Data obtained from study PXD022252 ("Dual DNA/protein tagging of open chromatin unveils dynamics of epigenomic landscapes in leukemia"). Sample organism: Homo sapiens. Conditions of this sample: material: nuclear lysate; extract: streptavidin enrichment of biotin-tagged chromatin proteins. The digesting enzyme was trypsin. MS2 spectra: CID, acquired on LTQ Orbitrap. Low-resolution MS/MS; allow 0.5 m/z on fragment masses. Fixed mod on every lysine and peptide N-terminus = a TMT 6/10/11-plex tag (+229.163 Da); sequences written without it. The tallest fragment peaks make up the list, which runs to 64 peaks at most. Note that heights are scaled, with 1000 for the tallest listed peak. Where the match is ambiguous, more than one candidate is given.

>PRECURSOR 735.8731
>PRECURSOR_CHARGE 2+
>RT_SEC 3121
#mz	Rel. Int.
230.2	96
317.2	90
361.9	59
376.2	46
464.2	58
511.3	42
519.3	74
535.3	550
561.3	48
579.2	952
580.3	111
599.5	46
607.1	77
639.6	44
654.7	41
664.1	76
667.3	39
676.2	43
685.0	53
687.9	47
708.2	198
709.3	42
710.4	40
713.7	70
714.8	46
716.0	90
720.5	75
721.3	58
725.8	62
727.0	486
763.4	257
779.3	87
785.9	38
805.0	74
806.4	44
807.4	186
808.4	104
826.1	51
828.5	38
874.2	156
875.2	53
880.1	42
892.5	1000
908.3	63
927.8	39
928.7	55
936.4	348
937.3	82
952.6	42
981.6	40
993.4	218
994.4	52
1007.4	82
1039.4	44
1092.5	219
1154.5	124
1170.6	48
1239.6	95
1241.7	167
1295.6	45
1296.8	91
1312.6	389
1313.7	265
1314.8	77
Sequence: SFDEVEGVFGR
Chance of being right: 99%
Modified residues: only the fixed ones
Chemical formula: C63[13C]4H100N15[15N]O21
Monoisotopic mass: 1469.7353 Da
Precursor error: -2.5 ppm
Explained intensity: 65%
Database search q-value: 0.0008
Protein match: GRB10-interacting GYF protein 2 (GIGYF2, Q6Y7W6)
Residues: 139-149
Precursor neutral mass: 1469.732 Da
Order taken from the database: none
Peak labels: 317.2: b1, 464.2: b2, 535.3: y5, 561.3: b3-H2O, 579.2: b3, 580.3: b3 iso1, 708.2: b4, 709.3: b4 iso1, 727.0: parent-H2O^2, 763.4: y7, 779.3: a5, 807.4: b5, 808.4: b5 iso1, 892.5: y8, 936.4: b6, 937.3: b6 iso1, 993.4: b7, 994.4: b7 iso1, 1007.4: y9, 1092.5: b8, 1154.5: y10, 1239.6: b9, 1296.8: b10